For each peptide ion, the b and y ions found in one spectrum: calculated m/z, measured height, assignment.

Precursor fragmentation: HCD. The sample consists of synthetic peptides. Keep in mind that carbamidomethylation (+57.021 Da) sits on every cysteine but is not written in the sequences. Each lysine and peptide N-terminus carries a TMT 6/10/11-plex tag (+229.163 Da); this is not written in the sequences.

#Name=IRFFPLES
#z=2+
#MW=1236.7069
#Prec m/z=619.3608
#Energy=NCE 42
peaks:
[106.050,15][y1] [343.254,19][b1]
[397.250,36][b4++] [445.229,10][y4]
[445.776,100][b5++] [499.355,19][b2]
[502.318,26][b6++] [566.839,27][b7++]
[646.424,10][b3] [793.492,29][b4]
[890.545,8][b5] [895.467,4][y7]
[1003.629,11][b6]

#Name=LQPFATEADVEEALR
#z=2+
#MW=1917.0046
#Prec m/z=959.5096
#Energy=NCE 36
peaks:
[175.119,24][y1] [288.203,2][y2]
[343.254,72][b1] [359.240,17][y3]
[471.313,100][b2] [488.283,17][y4]
[568.366,3][b3] [617.325,5][y5]
[715.434,11][b4] [716.394,55][y6]
[786.471,14][b5] [831.421,7][y7]
[887.519,7][b6] [902.458,14][y8]
[1016.561,8][b7] [1031.500,9][y9]
[1087.599,5][b8] [1132.548,14][y10]
[1202.625,24][b9] [1203.585,16][y11]
[1301.694,5][b10] [1350.654,9][y12]
[1430.736,6][b11] [1447.706,78][y13]
[1559.779,7][b12] [1575.765,12][y14]
[1630.816,2][b13]

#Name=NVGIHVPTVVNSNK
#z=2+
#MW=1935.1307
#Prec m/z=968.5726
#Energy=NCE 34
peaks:
[344.213,12][b1] [376.276,11][y1]
[443.282,13][b2] [490.319,6][y2]
[500.303,25][b3] [577.351,8][y3]
[613.387,35][b4] [662.383,2][y10++]
[691.394,15][y4] [750.446,73][b5]
[790.462,12][y5] [796.970,2][y13++]
[849.514,52][b6] [889.530,5][y6]
[946.567,2][b7] [1087.631,100][y8]
[1146.683,3][b9] [1186.699,16][y9]
[1245.752,2][b10] [1323.758,13][y10]
[1436.842,2][y11] [1493.864,3][y12]